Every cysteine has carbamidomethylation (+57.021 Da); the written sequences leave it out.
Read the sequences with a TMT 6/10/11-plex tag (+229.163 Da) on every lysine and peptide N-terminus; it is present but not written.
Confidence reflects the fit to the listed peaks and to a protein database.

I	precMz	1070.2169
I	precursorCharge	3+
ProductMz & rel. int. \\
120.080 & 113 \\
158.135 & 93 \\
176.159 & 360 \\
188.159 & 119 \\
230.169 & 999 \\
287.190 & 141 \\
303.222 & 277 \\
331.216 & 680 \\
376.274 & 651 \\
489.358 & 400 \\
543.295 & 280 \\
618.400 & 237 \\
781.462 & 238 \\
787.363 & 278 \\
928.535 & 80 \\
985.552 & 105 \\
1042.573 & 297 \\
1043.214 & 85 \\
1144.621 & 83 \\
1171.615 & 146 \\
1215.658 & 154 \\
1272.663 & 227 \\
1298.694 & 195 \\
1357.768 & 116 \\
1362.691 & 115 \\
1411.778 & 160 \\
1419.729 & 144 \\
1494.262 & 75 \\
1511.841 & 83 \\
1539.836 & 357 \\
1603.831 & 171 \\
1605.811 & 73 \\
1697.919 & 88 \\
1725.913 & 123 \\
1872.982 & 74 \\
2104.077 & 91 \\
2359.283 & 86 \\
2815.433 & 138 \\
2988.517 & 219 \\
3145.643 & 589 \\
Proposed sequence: TPDEDKAM(+15.99)IQWFTEGGFYEIK
Confidence in the match: very high
PTMs: oxidation on M8 | Chemical formula: C139[13C]12H225N28[15N]3O43S | Precursor error: -3.7 ppm | Explained intensity: 74% | Cleavages seen: 17 of 20 | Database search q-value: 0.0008 | Protein: protein-tyrosine-phosphatase (NEMVEDRAFT_v1g205787, A7S2I3) | Residues: 78-98 | Organism: Nematostella vectensis | Order not fixed by the main ion series: P2-D3, E4-D5, I9-Q10
Peak identities:
376.27: y(1)
489.36: y(2)
618.40: y(3)
781.46: y(4)
928.54: y(5)
985.55: y(6)
1042.57: y(7)
1171.62: y(8)
1272.66: y(9)
1419.73: y(10)
1605.81: y(11)
331.22: b(1)
543.30: b(3)
787.36: b(5)
1144.62: b(6)
1215.66: b(7)
1362.69: b(8)
1603.83: b(10)
1298.69: b(8)-CH4SO
1411.78: b(9)-CH4SO
1539.84: b(10)-CH4SO
1725.91: b(11)-CH4SO
1872.98: b(12)-CH4SO
303.22: a(1)
120.08: imm(F)
230.17: intact tag

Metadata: The sample was taken from Nematostella vectensis. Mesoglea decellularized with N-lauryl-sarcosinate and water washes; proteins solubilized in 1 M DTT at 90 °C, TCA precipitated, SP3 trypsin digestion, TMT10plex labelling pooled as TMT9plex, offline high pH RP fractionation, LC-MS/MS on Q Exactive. Enzymatic digestion was performed using trypsin. The measurements were made on Q Exactive.